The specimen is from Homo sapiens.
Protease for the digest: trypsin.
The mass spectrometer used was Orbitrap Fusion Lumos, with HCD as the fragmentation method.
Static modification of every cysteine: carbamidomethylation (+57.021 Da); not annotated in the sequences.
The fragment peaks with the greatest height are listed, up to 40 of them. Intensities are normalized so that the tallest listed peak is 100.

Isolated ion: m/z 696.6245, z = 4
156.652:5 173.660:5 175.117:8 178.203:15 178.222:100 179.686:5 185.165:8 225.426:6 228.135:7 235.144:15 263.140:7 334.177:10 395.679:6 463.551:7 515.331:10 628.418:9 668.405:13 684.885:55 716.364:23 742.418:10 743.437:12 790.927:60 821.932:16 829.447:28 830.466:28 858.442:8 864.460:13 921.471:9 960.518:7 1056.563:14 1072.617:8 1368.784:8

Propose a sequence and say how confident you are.
DKFPEVIINFPDPAQK[GG]SDIVQLR
Chance of being right: 99%

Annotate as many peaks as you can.
175.117 = y1 | 515.331 = y4 | 628.418 = y5 | 743.437 = y6 | 830.466 = y7 | 1072.617 = y8 | 1368.784 = y11 | 684.885 = y11^2 | 790.927 = y13^2 | 864.460 = y14^2 | 921.471 = y15^2 | 716.364 = b6 | 829.447 = b7 | 1056.563 = b9 | 228.135 = int IN